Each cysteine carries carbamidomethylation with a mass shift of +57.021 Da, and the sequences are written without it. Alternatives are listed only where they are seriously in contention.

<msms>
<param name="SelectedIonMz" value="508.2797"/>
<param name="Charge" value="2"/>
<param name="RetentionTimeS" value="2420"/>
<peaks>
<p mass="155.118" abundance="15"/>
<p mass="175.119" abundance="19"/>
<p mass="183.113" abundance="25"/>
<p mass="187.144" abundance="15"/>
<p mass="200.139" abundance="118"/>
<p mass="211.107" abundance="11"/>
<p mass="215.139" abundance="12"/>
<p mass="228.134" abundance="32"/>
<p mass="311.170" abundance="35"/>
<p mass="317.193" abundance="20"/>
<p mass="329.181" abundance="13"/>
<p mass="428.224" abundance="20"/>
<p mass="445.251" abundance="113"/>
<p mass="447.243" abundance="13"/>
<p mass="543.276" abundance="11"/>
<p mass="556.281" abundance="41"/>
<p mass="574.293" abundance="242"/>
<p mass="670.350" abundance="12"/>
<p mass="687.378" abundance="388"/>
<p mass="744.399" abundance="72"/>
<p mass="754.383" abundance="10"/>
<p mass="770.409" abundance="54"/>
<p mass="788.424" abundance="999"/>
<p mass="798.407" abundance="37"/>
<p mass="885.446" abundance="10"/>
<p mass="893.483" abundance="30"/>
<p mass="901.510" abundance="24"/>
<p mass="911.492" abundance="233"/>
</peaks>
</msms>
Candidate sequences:
#1 NLTLEQAAR - 99%
Mods: none | Chemical formula: C42H74N14O15 | Calculated mass: 1014.5458 Da | Intensity explained: 83% | Bond coverage: 8 of 8 | Source protein: AB hydrolase-1 domain-containing protein (CHLRE_12g540550v5, A0A2K3D6X9) | Measured neutral mass: 1014.545 Da
Annotated peaks: 175.119 -> y1, 187.144 -> int. LT-28, 200.139 -> a2, 211.107 -> b2-17, 215.139 -> int. LT, 228.134 -> b2, 311.170 -> b3-18, 317.193 -> y3, 329.181 -> b3, 428.224 -> y4-17, 445.251 -> y4, 556.281 -> y5-18, 574.293 -> y5, 670.350 -> y6-17, 687.378 -> y6, 770.409 -> b7, 788.424 -> y7, 901.510 -> y8

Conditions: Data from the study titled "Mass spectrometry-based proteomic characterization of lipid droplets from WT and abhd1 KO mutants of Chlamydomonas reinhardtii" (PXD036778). Biological source: Chlamydomonas reinhardtii. Recorded for this sample: material: isolated lipid droplets; treatment: nitrogen starvation; genotype: wild type. The protein sample was treated with trypsin for digestion. Instrument of acquisition: Q Exactive HF.